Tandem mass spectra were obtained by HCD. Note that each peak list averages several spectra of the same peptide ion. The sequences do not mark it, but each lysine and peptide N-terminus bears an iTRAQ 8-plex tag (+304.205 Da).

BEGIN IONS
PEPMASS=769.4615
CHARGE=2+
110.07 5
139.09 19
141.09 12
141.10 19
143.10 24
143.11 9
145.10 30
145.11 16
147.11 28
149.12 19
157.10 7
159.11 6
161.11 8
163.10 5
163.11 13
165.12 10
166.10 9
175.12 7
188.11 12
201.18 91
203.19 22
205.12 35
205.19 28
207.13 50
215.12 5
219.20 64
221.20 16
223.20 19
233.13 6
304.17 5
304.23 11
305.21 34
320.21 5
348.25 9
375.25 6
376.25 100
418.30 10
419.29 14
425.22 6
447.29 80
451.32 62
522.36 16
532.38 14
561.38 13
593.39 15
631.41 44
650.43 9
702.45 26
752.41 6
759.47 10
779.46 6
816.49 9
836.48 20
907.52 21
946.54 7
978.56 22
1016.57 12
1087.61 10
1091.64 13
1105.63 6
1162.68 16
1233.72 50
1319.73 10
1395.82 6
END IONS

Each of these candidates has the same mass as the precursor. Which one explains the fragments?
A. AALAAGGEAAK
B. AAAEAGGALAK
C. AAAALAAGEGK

A, i.e. AALAAGGEAAK. In terms of matched b and y ions, the counts are 17 for A, 8 for B and 8 for C.

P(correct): 0.99
Labelled peaks: intact tag = 305.21 | a1+ = 348.25 | b1+ = 376.25 | a2+ = 419.29 | b2+ = 447.29 | y1+ = 451.32 | y2+ = 522.36 | a3+ = 532.38 | y3+ = 593.39 | b4+ = 631.41 | b5+ = 702.45 | b6+ = 759.47 | y5+ = 779.46 | b7+ = 816.49 | y6+ = 836.48 | y7+ = 907.52 | y8+ = 978.56 | b9+ = 1016.57 | b10+ = 1087.61 | y9+ = 1091.64 | y10+ = 1162.68